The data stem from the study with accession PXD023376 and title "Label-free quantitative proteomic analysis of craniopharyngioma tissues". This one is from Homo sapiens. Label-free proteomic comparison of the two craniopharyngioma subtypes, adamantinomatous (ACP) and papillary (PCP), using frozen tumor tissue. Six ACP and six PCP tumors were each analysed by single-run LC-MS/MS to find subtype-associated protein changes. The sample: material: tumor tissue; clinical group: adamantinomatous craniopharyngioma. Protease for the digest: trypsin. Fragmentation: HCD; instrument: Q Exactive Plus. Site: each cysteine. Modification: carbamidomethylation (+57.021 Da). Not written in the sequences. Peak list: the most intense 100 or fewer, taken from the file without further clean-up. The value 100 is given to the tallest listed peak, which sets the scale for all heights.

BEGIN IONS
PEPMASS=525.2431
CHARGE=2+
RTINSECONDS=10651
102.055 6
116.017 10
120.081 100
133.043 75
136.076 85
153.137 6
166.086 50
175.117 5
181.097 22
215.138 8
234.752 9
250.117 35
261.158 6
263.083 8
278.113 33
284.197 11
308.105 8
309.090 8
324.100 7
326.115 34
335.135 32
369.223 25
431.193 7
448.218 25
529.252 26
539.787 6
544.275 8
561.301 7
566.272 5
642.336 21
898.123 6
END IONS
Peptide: NYGLLYCF
How sure: 99%
Modifications: only the fixed ones
Chemical formula: C50H68N10O13S
Specificity: one end was not made by the enzyme
Order taken from the database: N1-Y2
Ion assignments: 120.081 F immonium, 133.043 C(cam) immonium, 136.076 Y immonium, 166.086 y1, 250.117 a2, 278.113 b2, 284.197 internal-GLL, 308.105 y2-H2O, 324.100 internal-YC, 326.115 y2, 335.135 b3, 431.193 b4-NH3, 448.218 b4, 544.275 b5-NH3, 561.301 b5